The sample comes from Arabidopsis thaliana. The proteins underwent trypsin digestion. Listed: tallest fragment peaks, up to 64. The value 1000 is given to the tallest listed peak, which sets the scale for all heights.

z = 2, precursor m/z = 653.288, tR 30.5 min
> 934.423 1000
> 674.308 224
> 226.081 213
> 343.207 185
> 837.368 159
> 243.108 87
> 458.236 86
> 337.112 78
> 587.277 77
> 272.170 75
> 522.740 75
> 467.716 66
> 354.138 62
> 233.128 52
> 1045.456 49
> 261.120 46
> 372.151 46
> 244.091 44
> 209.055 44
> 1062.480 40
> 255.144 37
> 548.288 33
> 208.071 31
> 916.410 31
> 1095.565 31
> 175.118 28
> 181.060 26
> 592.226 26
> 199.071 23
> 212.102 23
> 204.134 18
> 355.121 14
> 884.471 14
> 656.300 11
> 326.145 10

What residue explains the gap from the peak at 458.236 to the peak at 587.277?
The step is 129.041; glutamate (E) has residue mass 129.043 and matches it.

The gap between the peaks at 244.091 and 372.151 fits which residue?
A gap of 128.060 fits glutamine (Q), residue mass 128.059.

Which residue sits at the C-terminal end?
Arginine [R].

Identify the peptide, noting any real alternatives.
#1 ENQPYSEDAPR 99%

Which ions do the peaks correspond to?
175.118: y1 | 226.081: b2-H2O | 233.128: internal PY-CO | 243.108: internal NQ | 244.091: b2 | 255.144: y2-NH3 | 261.120: internal PY | 272.170: y2 | 343.207: y3 | 354.138: b3-H2O | 355.121: b3-NH3 | 372.151: b3 | 458.236: y4 | 467.716: y8^2+ | 522.740: y9-H2O^2+ | 587.277: y5 | 592.226: internal PYSED | 656.300: y6-H2O | 674.308: y6 | 837.368: y7 | 916.410: y8-H2O | 934.423: y8 | 1045.456: y9-NH3 | 1062.480: y9

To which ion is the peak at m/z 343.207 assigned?
The annotation at m/z 343.207 is y3, which stands for the last 3 residues (APR), charge 1+.

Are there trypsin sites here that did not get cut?
There are none.

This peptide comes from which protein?
Protein MODIFIER OF SNC1 1 (MOS1, Q9SB63), residues 249 to 259; the same sequence is also encoded elsewhere (other genes: 4).